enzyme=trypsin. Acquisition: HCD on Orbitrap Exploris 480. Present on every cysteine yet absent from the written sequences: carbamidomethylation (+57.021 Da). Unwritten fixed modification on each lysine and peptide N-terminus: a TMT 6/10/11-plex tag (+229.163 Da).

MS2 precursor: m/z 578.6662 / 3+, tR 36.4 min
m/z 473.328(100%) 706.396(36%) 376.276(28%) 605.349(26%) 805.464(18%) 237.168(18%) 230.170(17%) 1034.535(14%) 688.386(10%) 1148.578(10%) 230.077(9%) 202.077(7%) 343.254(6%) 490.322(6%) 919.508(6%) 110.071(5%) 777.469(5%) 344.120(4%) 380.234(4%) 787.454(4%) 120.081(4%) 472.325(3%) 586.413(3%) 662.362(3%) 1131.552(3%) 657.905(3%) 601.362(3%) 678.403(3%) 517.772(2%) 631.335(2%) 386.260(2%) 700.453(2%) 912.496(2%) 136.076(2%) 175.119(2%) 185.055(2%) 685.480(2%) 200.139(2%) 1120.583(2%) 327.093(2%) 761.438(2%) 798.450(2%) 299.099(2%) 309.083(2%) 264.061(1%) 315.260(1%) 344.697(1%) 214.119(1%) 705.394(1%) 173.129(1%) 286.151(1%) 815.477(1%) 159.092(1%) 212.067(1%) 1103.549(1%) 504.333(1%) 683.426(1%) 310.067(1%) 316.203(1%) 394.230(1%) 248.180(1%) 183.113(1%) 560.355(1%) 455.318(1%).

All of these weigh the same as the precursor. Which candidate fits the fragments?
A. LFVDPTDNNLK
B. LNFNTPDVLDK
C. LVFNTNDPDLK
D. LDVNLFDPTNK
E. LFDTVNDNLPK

E, sequence LFDTVNDNLPK. Matches among the b and y ions: 3 for A, 2 for B, 2 for C, 3 for D and 14 for E.

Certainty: 0.99
Peaks accounted for: imm. F 120.081; int(VN) 214.119; int(ND) 230.077; cleaved tag 230.170; y2++ 237.168; a1+ 315.260; b1+ 343.254; int(NDN) 344.120; y1+ 376.276; y2-H2O+ 455.318; y2+ 473.328; b2+ 490.322; y3+ 586.413; b3+ 605.349; a4+ 678.403; y4-NH3+ 683.426; b4-H2O+ 688.386; y4+ 700.453; b4+ 706.396; a5+ 777.469; b5-H2O+ 787.454; y5-NH3+ 798.450; b5+ 805.464; y5+ 815.477; y6-NH3+ 912.496; b6+ 919.508; b7+ 1034.535; a8+ 1120.583; b8-NH3+ 1131.552; b8+ 1148.578